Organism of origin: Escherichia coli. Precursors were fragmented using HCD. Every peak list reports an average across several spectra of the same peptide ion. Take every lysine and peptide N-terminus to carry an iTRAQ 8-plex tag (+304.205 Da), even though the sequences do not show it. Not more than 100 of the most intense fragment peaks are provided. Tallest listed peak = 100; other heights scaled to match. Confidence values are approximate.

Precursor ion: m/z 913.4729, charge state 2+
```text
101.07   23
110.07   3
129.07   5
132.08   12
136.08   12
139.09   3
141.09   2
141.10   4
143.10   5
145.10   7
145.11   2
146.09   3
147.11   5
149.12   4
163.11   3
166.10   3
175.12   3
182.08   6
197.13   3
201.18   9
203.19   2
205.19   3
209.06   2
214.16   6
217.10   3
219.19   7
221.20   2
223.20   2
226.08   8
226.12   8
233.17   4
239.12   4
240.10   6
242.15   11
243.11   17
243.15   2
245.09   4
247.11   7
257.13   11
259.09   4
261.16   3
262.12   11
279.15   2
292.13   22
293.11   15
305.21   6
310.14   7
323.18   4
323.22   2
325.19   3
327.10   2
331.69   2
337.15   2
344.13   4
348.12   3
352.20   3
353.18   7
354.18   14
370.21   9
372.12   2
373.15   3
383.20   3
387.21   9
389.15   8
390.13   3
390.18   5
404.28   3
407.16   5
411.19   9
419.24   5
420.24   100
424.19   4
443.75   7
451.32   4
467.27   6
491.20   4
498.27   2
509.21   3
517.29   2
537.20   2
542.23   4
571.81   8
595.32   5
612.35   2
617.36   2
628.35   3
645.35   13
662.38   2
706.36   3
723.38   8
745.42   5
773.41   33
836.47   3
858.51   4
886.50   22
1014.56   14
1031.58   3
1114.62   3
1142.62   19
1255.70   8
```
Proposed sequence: DPQQIQQIFNQY (prob. 0.99)
Mods: only the fixed ones
Molecular formula: C75[13C]7H124N21[15N]O25
Calculated mass: 1824.9313 Da
Explained intensity: 53%
Bond coverage: 11 of 11
Source protein: L-asparaginase 2 (ansB, P00805)
Residues the ladder does not order: none
Ion assignments: 101.07 (Imm-Q); 136.08 (Imm-Y); 182.08 (y1); 292.13 (y2-18); 293.11 (y2-17); 305.21 (whole tag); 310.14 (y2); 354.18 (internal-PQQ); 370.21 (internal-QQI); 390.18 (internal-FNQ); 407.16 (y3-17); 420.24 (b1); 424.19 (y3); 467.27 (internal-PQQI); 498.27 (internal-QQIQ); 517.29 (b2); 595.32 (internal-PQQIQ); 617.36 (a3); 645.35 (b3); 723.38 (internal-PQQIQQ); 745.42 (a4); 773.41 (b4); 858.51 (a5); 886.50 (b5); 1014.56 (b6); 1114.62 (a7); 1142.62 (b7); 1255.70 (b8)